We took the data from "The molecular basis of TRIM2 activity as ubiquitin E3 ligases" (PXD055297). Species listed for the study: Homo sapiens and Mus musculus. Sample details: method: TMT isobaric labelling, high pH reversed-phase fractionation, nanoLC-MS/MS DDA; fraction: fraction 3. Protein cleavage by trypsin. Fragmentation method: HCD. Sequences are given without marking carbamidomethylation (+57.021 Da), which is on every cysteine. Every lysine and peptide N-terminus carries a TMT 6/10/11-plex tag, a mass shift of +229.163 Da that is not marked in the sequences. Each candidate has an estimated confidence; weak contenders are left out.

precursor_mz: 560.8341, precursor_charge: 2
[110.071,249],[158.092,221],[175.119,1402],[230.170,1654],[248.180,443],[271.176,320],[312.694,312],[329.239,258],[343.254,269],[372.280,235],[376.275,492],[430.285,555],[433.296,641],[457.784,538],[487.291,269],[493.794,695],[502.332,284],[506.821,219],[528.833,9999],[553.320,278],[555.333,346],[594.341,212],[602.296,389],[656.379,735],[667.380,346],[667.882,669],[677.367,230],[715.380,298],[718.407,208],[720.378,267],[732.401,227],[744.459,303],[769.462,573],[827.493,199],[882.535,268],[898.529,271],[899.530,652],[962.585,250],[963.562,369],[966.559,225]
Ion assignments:
ion	m/z
y1 +R	175.12
y4 +TIL	502.33
y6 +LE	744.46
b4	720.38
y1-NH3	158.09
y2-NH3	271.18
b3-CH4SO	555.33
b4-CH4SO	656.38
b5-CH4SO	769.46
p-CH4SO 2+	528.83
tag ion	230.17
Sequence: M[Oxidation]LETILR (good)
Mods: oxidation on M1 | Chemical formula: C46[13C]4H90N11[15N]O14S | Calculated monoisotopic mass: 1119.6525 Da | Share of listed intensity explained: 61% | Observed mass: 1119.654 Da